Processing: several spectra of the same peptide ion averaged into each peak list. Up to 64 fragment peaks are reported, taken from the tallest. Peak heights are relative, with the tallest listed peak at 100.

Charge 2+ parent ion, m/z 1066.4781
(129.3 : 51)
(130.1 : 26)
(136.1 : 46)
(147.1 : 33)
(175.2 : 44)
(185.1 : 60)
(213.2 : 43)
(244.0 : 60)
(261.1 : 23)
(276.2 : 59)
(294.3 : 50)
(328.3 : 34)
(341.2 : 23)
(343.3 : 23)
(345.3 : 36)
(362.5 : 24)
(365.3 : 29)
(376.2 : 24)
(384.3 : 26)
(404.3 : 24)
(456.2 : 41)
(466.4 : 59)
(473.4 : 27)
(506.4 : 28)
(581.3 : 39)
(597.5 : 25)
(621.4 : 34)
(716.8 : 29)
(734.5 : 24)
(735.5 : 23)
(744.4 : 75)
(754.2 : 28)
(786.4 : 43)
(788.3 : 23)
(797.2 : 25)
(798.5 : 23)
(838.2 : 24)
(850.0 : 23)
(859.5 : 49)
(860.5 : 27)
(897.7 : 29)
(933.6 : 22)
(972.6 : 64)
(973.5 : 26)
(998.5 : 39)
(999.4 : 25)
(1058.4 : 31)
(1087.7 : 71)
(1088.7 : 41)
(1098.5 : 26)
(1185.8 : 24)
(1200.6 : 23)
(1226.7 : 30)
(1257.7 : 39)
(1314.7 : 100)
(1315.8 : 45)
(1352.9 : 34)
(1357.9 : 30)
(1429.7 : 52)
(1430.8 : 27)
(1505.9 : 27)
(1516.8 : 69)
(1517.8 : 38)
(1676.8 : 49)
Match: IVDQC[Carbamidomethyl]SN[Deamidated]GGLDLDYDTAFK
Estimated confidence: 0.99
Modifications: carbamidomethylation on C5 and deamidation on N7; Theoretical neutral mass: 2130.9416 Da; Share of listed intensity explained: 58%; Bond coverage: 17 of 18; Order not shown by the fragments: I1-V2
Ions assigned:
(129.3 : 51) y1-H2O
(130.1 : 26) ?
(136.1 : 46) imm. Y
(147.1 : 33) y1
(175.2 : 44) ?
(185.1 : 60) a2
(213.2 : 43) b2
(244.0 : 60) ?
(261.1 : 23) ?
(276.2 : 59) y2-H2O
(294.3 : 50) y2
(328.3 : 34) b3
(341.2 : 23) ?
(343.3 : 23) ?
(345.3 : 36) ?
(362.5 : 24) ?
(365.3 : 29) y3
(376.2 : 24) ?
(384.3 : 26) ?
(404.3 : 24) ?
(456.2 : 41) b4
(466.4 : 59) y4
(473.4 : 27) ?
(506.4 : 28) ?
(581.3 : 39) y5
(597.5 : 25) ?
(621.4 : 34) ?
(716.8 : 29) ?
(734.5 : 24) ?
(735.5 : 23) ?
(744.4 : 75) y6
(754.2 : 28) ?
(786.4 : 43) ?
(788.3 : 23) ?
(797.2 : 25) ?
(798.5 : 23) ?
(838.2 : 24) ?
(850.0 : 23) ?
(859.5 : 49) y7
(860.5 : 27) y7 isotope
(897.7 : 29) ?
(933.6 : 22) ?
(972.6 : 64) y8
(973.5 : 26) y8 isotope
(998.5 : 39) ?
(999.4 : 25) ?
(1058.4 : 31) precursor-NH3++
(1087.7 : 71) y9
(1088.7 : 41) y9 isotope
(1098.5 : 26) ?
(1185.8 : 24) ?
(1200.6 : 23) y10
(1226.7 : 30) ?
(1257.7 : 39) y11
(1314.7 : 100) y12
(1315.8 : 45) y12 isotope
(1352.9 : 34) ?
(1357.9 : 30) ?
(1429.7 : 52) y13
(1430.8 : 27) y13 isotope
(1505.9 : 27) ?
(1516.8 : 69) y14
(1517.8 : 38) y14 isotope
(1676.8 : 49) y15

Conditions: Sample species: Zea mays. Peptides were fragmented with HCD. Fragment m/z values are accurate only to about 0.5.